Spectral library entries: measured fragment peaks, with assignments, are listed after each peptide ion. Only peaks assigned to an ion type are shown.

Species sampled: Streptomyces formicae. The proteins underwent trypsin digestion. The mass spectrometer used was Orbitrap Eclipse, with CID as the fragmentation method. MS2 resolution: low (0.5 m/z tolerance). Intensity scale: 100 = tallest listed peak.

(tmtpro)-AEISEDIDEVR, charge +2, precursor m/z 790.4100
[274.24,25] [y2] [376.27,14] [b1] [385.22,6] [y3-18] [403.29,34] [y3] [505.30,23] [b2]
[618.42,24] [b3] [631.39,68] [y5] [705.39,10] [b4] [746.39,21] [y6] [781.38,20] [precursor-18^2]
[834.43,15] [b5] [949.50,100] [b6] [950.37,7] [b6 iso1] [962.51,24] [y8] [1062.51,17] [b7]
[1075.60,18] [y9] [1177.59,68] [b8] [1178.55,10] [b8 iso1] [1204.55,30] [y10] [1306.62,52] [b9]
[1405.74,18] [b10]
Probability: 99%

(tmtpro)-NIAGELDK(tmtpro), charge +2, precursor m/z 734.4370
[391.25,3] [a1] [419.31,25] [b1] [451.35,73] [y1] [452.31,5] [y1 iso1] [504.31,9] [a2]
[532.42,33] [b2] [533.46,3] [b2 iso1] [566.39,21] [y2] [603.49,30] [b3] [660.44,9] [b4]
[679.50,23] [y3] [725.49,25] [precursor-18^2] [789.46,28] [b5] [790.38,4] [b5 iso1] [808.49,5] [y4]
[865.50,40] [y5] [866.45,4] [y5 iso1] [902.57,19] [b6] [903.49,3] [b6 iso1] [936.56,42] [y6]
[937.54,6] [y6 iso1] [1017.59,100] [b7] [1018.53,13] [b7 iso1] [1049.63,25] [y7]
Probability: 99%